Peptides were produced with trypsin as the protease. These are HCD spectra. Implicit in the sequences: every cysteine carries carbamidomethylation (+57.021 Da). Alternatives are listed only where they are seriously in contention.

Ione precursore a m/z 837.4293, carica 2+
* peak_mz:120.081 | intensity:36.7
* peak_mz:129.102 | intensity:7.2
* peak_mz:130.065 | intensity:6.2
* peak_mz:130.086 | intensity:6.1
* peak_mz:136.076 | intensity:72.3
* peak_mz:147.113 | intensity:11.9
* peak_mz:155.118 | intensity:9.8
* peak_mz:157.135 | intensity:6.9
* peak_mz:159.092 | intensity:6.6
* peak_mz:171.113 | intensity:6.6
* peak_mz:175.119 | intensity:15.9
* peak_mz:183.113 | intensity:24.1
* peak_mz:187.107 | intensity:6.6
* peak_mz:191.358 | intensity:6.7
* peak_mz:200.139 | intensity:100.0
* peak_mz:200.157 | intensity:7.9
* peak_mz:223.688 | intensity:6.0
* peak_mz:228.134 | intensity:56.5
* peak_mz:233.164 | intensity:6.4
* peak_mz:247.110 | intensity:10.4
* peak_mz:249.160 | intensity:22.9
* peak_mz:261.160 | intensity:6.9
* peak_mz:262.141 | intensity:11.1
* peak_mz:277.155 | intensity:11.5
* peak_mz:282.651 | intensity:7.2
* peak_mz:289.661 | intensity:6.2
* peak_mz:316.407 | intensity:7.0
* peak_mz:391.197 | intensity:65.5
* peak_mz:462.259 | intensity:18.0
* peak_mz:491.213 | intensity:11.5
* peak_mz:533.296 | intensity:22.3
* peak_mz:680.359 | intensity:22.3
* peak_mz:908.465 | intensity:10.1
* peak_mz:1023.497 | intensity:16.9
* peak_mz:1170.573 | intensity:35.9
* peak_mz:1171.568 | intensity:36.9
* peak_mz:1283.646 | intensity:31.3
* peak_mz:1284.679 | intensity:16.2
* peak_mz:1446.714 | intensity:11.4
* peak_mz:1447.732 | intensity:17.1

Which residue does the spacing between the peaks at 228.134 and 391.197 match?
The gap amounts to 163.063; the matching residue is tyrosine (Y) at residue mass 163.063.

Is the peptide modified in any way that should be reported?
Modifications to report: none.

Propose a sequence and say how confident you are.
{"NLYLFDDIFASLDK": "very high, 99%"}

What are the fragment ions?
immonium F (120.081); y1-H2O+ (129.102); y1-NH3+ (130.086); immonium Y (136.076); y1+ (147.113); a2+ (200.139); b2+ (228.134); int. LF-CO (233.164); int. LY-CO (249.160); int. LF (261.160); y2+ (262.141); int. LY (277.155); b3+ (391.197); y4+ (462.259); int. LFDD (491.213); y5+ (533.296); y6+ (680.359); y8+ (908.465); y9+ (1023.497); y10+ (1170.573); y10+ isotope (1171.568); y11+ (1283.646); y12+ (1446.714)

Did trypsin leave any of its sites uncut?
None.

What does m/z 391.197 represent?
m/z 391.197 is b3+: the first 3 residues (NLY), charge 1+.

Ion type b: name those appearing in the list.
b2 and b3.